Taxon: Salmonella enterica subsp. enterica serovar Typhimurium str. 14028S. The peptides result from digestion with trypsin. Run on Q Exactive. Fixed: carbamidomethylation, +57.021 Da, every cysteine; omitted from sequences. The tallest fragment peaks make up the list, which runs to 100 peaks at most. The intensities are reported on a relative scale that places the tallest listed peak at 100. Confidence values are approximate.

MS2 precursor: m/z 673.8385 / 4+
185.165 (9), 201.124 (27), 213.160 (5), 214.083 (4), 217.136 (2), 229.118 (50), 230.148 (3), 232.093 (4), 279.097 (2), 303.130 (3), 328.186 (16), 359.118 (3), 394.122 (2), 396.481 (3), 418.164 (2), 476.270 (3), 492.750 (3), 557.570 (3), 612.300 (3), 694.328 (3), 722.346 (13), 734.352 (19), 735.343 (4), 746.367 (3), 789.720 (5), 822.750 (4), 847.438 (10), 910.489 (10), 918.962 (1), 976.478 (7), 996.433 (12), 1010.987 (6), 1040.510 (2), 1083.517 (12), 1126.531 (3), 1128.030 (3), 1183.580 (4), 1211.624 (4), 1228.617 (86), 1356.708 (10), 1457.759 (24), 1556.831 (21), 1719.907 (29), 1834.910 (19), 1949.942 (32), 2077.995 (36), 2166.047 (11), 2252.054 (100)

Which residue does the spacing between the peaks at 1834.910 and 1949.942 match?
It works out to 115.032, which fits aspartate (D) (residue mass 115.027).

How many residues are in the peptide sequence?
The peptide has 24 residues.

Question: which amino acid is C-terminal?
The residue is arginine (R).

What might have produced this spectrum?
VEVLSSGADDYVTKPFHIEEVMAR
How sure: 99%

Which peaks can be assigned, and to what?
2252.054 = y20 | 1228.617 = y10 | 229.118 = b2 | 2077.995 = y18 | 1949.942 = y16 | 1719.907 = y14 | 201.124 = a2 | 1457.759 = y12 | 1556.831 = y13 | 734.352 = y6 | 1834.910 = y15 | 328.186 = b3 | 722.346 = y19^3 | 847.438 = y7 | 1356.708 = y11 | 185.165 = internal-VL-CO | 1010.987 = y17^2 | 213.160 = internal-VL | 214.083 = internal-SSG-H2O | 232.093 = internal-SSG | 359.118 = internal-GADD | 492.750 = y8^2 | 476.270 = y4 | 230.148 = internal-TK | 303.130 = internal-SSGA | 1126.531 = y20^2 | 612.300 = y15^3 | 394.122 = internal-DDY | 279.097 = internal-DY

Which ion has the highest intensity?
m/z 2252.054 is identified as y20, representing the last 20 residues (SSGADDYVTKPFHIEEVMAR), charge 1+.

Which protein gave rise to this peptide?
Virulence transcriptional regulatory protein PhoP (phoP, D0ZV90, Salmonella typhimurium), residues 89 to 112 (not unique: other genes encoding it, 3).

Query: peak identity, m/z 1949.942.
Ion y16 is the peak at m/z 1949.942: the last 16 residues (DDYVTKPFHIEEVMAR), charge 1+.

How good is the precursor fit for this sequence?
Error in ppm: +1.3 (calculated m/z 673.8376).